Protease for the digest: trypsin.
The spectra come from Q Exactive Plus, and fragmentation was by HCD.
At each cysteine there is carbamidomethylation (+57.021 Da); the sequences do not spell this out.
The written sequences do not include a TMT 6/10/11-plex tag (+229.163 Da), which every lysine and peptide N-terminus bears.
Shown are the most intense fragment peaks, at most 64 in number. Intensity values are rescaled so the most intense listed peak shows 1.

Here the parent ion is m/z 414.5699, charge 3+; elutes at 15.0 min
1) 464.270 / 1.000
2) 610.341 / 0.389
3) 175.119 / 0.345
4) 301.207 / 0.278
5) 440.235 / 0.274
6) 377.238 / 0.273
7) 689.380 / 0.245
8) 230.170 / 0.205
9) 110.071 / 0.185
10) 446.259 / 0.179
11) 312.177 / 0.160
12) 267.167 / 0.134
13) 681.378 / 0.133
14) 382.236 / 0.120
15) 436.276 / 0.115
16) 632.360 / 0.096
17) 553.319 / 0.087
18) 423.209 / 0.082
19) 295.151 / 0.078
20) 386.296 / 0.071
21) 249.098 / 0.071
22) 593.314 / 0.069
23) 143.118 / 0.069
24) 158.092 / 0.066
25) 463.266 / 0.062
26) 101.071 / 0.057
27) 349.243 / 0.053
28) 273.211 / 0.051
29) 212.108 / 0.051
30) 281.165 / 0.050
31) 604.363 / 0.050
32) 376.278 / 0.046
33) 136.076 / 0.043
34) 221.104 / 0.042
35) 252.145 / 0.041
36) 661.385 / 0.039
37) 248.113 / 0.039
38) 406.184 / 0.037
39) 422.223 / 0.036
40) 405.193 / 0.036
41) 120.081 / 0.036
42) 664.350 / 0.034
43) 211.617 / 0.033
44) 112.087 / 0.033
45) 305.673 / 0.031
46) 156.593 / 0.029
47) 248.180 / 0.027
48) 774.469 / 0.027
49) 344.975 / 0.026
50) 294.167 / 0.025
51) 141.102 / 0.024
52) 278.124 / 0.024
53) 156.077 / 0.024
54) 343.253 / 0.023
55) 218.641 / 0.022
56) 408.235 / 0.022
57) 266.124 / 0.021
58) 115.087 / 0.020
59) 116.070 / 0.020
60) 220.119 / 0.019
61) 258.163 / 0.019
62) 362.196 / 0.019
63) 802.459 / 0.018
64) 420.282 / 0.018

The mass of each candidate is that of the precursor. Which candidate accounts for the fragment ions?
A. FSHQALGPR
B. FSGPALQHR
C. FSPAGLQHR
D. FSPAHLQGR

Choice C (FSPAGLQHR).

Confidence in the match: high
Interpreted peaks:
b2	464.270
y5	610.341
y1	175.119
y3	440.235
b1	377.238
b5	689.380
intact tag	230.170
H immonium	110.071
b2-H2O	446.259
y2	312.177
y6	681.378
a2	436.276
b4	632.360
y4	553.319
y3-NH3	423.209
y2-NH3	295.151
y5-NH3	593.314
y1-NH3	158.092
Q immonium	101.071
a1	349.243
y3-NH3++	212.108
a4	604.363
a5	661.385
y3-H2O	422.223
F immonium	120.081
y6-NH3	664.350
R-NH3 immonium	112.087
y5++	305.673
y2++	156.593
a6	774.469
y2-H2O	294.167
int QH	266.124
b6	802.459